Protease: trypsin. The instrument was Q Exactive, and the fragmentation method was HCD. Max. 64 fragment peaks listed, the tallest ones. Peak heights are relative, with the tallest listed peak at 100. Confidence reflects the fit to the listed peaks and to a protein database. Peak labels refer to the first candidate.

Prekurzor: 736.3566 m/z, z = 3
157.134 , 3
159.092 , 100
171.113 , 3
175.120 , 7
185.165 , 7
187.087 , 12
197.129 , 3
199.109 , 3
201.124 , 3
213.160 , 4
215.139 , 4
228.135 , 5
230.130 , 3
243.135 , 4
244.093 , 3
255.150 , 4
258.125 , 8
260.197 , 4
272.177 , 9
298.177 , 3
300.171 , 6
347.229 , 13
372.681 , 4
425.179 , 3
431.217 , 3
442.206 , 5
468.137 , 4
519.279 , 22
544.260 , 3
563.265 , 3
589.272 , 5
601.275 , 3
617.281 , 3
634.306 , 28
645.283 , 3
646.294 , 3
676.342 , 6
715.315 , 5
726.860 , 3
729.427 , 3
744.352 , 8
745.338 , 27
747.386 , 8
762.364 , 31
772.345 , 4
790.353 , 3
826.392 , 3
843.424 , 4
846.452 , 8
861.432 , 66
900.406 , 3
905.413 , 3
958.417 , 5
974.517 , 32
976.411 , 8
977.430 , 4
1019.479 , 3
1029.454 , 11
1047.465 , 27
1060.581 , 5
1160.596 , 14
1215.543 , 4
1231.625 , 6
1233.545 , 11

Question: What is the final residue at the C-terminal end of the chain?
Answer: It is lysine (K).

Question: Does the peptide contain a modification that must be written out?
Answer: The answer is no.

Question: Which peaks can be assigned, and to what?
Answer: 159.09 (immonium W), 185.17 (int(LV-28)), 201.12 (int(SL)), 213.16 (int(LV)), 228.14 (int(VQ)), 230.13 (int(WA-28)), 244.09 (int(QD)), 258.13 (int(WA)), 260.20 (y2), 272.18 (int(WL-28)), 300.17 (int(WL)), 347.23 (y3), 372.68 (y7-18^2+), 425.18 (b6-17), 431.22 (y8^2+), 442.21 (b6), 519.28 (y5), 589.27 (b7), 617.28 (y6-17), 634.31 (y6), 646.29 (b8), 715.32 (b9-18), 744.35 (y7-18), 745.34 (y7-17), 762.36 (y7), 772.35 (b10-18), 790.35 (b10), 843.42 (y8-18), 861.43 (y8), 958.42 (b11-18), 974.52 (y9), 1029.45 (b12-18), 1047.47 (b12), 1160.60 (y10), 1215.54 (b13-18), 1231.63 (y11), 1233.55 (b13)

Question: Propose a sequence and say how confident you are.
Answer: AAGGGQFGSGWAWLVQDGDSLK
Confidence in the match: near certain
Not ruled out: nothing close